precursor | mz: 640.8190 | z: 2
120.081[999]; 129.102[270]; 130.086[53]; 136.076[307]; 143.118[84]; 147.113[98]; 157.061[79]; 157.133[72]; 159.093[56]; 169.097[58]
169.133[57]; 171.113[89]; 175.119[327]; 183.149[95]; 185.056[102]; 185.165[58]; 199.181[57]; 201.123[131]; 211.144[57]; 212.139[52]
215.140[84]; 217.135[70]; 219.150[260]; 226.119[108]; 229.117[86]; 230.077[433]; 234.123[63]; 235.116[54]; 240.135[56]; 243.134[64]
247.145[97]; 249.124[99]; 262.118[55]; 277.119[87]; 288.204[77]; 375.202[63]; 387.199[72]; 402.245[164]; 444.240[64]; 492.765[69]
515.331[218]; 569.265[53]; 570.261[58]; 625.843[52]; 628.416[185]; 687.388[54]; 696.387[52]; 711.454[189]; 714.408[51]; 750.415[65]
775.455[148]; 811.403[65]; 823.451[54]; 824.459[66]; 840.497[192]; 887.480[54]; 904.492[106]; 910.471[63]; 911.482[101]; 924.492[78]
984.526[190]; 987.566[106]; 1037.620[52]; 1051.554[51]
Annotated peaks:
y1: 175.119
y2: 288.204
y3: 402.245
y4: 515.331
y5: 628.416
y6: 775.455
y7: 904.492
y8: 1051.554
b2: 230.077
y6-CH4SO: 711.454
y7-CH4SO: 840.497
y7-NH3++: 444.240
y8-CH4SO: 987.566
Imm-F: 120.081
Peptide matches:
#1 DNFEM[+15.9949]IINLR (confident)
Formula: C55H89N15O18S; Error: +0.3 ppm; Bond coverage: 8 of 9; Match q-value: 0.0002; Neutral mass: 1279.623 Da

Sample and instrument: Sample details: organism: Metallosphaera javensis; material: whole cells; treatment: none (host monoculture). Digestion of the proteins employed trypsin. Tandem mass spectra were obtained on Orbitrap Exploris 480 by means of HCD fragmentation.